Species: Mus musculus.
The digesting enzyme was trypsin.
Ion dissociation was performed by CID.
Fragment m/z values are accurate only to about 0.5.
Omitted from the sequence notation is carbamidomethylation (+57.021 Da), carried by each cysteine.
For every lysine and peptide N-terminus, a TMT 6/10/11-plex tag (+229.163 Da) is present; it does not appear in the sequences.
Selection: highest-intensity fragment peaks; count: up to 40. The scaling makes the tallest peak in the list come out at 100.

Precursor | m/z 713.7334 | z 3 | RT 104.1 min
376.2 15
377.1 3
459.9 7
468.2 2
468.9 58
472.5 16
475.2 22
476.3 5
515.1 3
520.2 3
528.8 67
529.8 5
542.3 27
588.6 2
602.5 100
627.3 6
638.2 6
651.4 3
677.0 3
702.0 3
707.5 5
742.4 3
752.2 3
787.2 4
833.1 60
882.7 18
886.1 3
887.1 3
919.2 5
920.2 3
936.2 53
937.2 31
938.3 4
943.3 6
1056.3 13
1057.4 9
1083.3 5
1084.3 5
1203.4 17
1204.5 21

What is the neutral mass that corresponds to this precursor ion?
Applying (m/z − 1.00728) × 3 yields 2138.178 Da.

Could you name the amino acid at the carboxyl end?
Residue: lysine (K).

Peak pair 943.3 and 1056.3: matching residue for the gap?
A gap of 113.0 fits leucine or isoleucine (L/I), residue mass 113.1.

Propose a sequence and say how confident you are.
GEVSGQVGLFPSNYVK (99%)

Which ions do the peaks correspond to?
y1 = 376.2, y1 isotope = 377.1, y6 2+ = 468.9, b8 2+ = 472.5, y2 = 475.2, y2 isotope = 476.3, b3 = 515.1, b9 2+ = 528.8, y7 2+ = 542.3, b10 2+ = 602.5, y9 2+ = 627.3, y3 = 638.2, y10 2+ = 677.0, b13-H2O 2+ = 742.4, y4 = 752.2, b6 = 787.2, b14 2+ = 833.1, b15 2+ = 882.7, b7 = 886.1, y6 = 936.2, y6 isotope = 937.2, b8 = 943.3, b9 = 1056.3, b9 isotope = 1057.4, y7 = 1083.3, b10 = 1203.4